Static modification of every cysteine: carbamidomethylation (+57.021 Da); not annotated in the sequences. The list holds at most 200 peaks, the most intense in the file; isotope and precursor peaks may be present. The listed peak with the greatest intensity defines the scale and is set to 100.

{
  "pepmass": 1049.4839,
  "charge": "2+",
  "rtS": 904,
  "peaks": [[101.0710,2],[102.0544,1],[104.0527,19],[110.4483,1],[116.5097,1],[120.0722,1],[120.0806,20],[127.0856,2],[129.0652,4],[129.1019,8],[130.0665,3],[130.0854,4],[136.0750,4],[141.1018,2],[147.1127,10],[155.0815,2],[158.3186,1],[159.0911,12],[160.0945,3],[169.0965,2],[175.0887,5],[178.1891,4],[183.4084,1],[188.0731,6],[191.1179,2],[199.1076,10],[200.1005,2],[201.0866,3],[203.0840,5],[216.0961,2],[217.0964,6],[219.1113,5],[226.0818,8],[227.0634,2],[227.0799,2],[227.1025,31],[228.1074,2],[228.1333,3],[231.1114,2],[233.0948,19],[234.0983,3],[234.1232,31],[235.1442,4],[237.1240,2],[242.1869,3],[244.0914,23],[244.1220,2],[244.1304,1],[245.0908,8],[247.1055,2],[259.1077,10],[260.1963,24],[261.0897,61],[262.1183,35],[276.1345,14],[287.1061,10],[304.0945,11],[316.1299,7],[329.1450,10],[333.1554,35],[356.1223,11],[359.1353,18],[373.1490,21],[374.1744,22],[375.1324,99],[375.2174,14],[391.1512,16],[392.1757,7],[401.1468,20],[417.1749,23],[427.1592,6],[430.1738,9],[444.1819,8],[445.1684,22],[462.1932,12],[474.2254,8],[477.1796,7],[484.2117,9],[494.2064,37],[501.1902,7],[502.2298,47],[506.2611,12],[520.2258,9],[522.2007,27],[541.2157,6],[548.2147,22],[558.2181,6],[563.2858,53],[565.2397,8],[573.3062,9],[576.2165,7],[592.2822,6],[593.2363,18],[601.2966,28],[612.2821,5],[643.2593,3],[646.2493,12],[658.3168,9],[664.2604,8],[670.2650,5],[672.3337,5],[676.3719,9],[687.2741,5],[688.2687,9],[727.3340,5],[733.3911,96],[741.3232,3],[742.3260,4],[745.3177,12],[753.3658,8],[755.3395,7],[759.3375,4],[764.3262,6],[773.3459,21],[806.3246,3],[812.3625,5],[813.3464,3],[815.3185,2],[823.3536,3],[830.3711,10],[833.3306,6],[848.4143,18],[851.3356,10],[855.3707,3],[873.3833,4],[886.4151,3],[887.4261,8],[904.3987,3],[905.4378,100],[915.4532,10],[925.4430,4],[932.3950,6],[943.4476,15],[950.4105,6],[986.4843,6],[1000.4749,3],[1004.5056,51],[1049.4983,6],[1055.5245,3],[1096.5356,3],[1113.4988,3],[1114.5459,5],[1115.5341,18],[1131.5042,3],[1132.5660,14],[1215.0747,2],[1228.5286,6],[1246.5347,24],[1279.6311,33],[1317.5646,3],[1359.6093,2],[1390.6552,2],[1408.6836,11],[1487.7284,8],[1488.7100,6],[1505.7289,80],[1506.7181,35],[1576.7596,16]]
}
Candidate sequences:
  MENFAPEFQVGDGIGMDLK - almost certain
Modifications: none | Molecular formula: C92H140N22O30S2 | Monoisotopic mass: 2096.9547 Da | Precursor mass error: -0.7 ppm | Matched intensity: 64% | Bond coverage: 17 of 18 | Residues whose order the peaks leave open: M1-E2
Labelled peaks: y1 147.1127, y2 260.1963, y3 375.2174, y4 506.2611, y5 563.2858, y6 676.3719, y7 733.3911, y8 848.4143, y9 905.4378, y10 1004.5056, y11 1132.5660, y12 1279.6311, y13 1408.6836, y14 1505.7289, y14++ 753.3658, y15 1576.7596, b2 261.0897, b3 375.1324, b4 522.2007, b5 593.2363, y1-H2O 129.1019, y1-NH3 130.0854, y2-H2O 242.1869, y9-H2O 887.4261, y10-H2O 986.4843, y11-H2O 1114.5459, y11-NH3 1115.5341, y13-H2O 1390.6552, y14-H2O 1487.7284, y14-NH3 1488.7100, b5-NH3 576.2165, a2 233.0948, a4 494.2064, a5 565.2397, AP-CO internal 141.1018, AP internal 169.0965, FA-CO internal 191.1179, PE-CO internal 199.1076, EN-CO internal 216.0961, FA internal 219.1113, EN-H2O internal 226.0818, PE internal 227.1025, QV internal 228.1333, NF-CO internal 234.1232, EN internal 244.0914, NF internal 262.1183, FQ internal 276.1345, GMD internal 304.0945, VGDG internal 329.1450, NFA internal 333.1554, PEFQ internal 502.2298, PEFQV internal 601.2966, PEFQVG internal 658.3168, imm Q 101.0710, imm E 102.0544, imm M 104.0527, imm F 120.0806, PE internal isotope 228.1074, a2 isotope 234.0983

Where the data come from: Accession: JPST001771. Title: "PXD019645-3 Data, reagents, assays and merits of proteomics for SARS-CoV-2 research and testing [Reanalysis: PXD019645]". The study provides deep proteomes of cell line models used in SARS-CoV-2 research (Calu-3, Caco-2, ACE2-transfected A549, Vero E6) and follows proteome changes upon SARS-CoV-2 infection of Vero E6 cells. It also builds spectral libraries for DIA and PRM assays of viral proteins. Recorded for this sample: material: cells. Proteins were digested with trypsin. Spectra were acquired on Orbitrap Fusion Lumos.